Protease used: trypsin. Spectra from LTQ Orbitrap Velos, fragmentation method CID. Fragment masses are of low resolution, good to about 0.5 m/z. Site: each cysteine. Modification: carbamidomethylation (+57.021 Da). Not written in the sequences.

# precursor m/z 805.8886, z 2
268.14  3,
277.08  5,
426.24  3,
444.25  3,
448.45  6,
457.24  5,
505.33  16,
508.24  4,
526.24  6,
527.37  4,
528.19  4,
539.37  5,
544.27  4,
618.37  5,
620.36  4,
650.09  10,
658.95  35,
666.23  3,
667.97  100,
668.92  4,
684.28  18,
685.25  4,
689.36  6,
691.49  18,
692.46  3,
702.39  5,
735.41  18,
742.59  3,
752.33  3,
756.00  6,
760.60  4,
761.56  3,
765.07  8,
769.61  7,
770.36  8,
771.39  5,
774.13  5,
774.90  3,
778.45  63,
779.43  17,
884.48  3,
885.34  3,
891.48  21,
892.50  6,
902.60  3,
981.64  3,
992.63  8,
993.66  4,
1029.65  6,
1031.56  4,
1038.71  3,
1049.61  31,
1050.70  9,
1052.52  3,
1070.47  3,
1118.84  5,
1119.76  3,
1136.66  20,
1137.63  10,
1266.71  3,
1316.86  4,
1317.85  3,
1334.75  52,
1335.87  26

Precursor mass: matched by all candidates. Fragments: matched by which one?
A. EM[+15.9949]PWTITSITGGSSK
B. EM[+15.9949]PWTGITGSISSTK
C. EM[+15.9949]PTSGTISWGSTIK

EM[+15.9949]PTSGTISWGSTIK, candidate C. Matching the b and y ions to the spectrum gives 5 for A, 4 for B and 11 for C.

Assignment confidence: secure
Annotated peaks:
667.97 y13^2
778.45 y7
1334.75 y13
658.95 y13-H2O^2
1049.61 y10
1335.87 y13+i
891.48 y8
1136.66 y11
691.49 y6
779.43 y7+i
505.33 y5
1137.63 y11+i
1050.70 y10+i
992.63 y9
448.45 y4
457.24 b4-H2O
702.39 b7-H2O
277.08 b2
544.27 b5-H2O
1031.56 y10-H2O
993.66 y9+i
692.46 y6+i